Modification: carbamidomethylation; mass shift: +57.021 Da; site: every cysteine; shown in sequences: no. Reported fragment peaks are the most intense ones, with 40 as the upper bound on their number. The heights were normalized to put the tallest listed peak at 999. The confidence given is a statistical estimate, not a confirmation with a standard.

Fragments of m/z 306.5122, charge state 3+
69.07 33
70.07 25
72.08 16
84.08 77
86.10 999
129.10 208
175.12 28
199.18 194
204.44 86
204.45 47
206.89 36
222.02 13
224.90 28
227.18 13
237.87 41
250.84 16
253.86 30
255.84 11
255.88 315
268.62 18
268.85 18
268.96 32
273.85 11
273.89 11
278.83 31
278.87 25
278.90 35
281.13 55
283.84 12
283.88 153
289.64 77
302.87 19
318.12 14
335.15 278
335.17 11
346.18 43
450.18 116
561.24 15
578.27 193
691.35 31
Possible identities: {"LIIKDCR": "almost certain, 99%"}
Modified residues: only the fixed ones; Formula: C39H72N12O11S; Precursor error: -1.8 ppm; From protein: Titin (Ttn, A2ASS6); Observed mass: 916.515 Da; Stretches of unproven order: none
Annotated peaks: 175.12 = y1, 335.15 = y2, 450.18 = y3, 578.27 = y4, 289.64 = y4²⁺, 691.35 = y5, 346.18 = y5²⁺, 227.18 = b2, 318.12 = y2-NH3, 561.24 = y4-NH3, 281.13 = y4-NH3²⁺, 199.18 = a2, 84.08 = imm(K-NH3), 86.10 = imm(L/I)

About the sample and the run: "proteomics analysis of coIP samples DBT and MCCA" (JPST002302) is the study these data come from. The sample under study is from Mus musculus. Experimental condition: genotype: wild type; treatment: IgG control pull-down. Protein digestion was performed with trypsin. Data were collected with HCD fragmentation on Q Exactive.